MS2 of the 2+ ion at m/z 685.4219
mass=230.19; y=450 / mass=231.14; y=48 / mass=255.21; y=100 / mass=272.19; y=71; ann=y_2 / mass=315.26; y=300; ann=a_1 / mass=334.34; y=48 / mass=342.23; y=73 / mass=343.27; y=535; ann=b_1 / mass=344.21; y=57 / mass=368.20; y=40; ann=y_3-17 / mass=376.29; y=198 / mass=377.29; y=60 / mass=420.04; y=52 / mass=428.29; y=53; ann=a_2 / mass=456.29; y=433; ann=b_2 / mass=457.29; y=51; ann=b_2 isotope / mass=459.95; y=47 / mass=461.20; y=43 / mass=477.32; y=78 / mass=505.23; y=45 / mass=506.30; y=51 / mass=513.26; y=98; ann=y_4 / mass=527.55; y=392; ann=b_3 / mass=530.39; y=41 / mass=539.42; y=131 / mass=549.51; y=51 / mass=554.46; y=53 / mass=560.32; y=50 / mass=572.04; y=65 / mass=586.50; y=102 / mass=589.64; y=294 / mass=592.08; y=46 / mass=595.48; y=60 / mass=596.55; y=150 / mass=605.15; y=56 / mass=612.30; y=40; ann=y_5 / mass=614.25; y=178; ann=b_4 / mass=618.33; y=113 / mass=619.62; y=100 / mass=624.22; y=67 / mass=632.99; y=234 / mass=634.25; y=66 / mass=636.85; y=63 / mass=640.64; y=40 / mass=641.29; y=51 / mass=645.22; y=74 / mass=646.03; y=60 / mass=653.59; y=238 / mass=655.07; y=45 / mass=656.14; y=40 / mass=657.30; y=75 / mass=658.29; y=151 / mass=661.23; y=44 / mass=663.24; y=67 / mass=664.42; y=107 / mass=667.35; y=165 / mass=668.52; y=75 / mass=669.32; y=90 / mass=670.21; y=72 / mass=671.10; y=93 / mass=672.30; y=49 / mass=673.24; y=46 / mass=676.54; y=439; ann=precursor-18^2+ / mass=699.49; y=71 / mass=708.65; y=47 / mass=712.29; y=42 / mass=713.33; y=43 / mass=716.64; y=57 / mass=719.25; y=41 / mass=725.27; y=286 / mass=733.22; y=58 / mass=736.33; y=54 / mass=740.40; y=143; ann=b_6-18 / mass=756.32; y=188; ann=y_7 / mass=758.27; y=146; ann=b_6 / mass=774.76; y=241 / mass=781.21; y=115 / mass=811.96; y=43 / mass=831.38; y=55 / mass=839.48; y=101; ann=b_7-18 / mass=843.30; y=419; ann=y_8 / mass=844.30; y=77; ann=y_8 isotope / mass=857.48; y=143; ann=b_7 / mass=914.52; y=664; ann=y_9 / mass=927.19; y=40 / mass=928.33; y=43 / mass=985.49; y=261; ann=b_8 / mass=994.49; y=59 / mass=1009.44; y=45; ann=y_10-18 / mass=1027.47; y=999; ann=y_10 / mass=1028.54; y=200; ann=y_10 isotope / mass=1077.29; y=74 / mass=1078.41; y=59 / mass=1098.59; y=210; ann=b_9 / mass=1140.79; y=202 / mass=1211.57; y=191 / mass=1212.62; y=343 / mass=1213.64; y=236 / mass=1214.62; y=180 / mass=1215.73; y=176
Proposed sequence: (+229.16)-ILASGSVQLPR [0.99]
Bonds covered: 8 of 10; Species: Homo sapiens; Neutral mass: 1368.829 Da

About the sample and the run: The sample under study is from Homo sapiens. The sample: material: cells (streptavidin-enriched proximity-labeled proteins); genotype: doxycycline-inducible AT1R-APEX overexpression; extract: biotin-streptavidin enrichment; method: TMT multiplexed labeling, Orbitrap. Protease: trypsin. Ions fragmented via CID. MS2 resolution: low (0.5 m/z tolerance).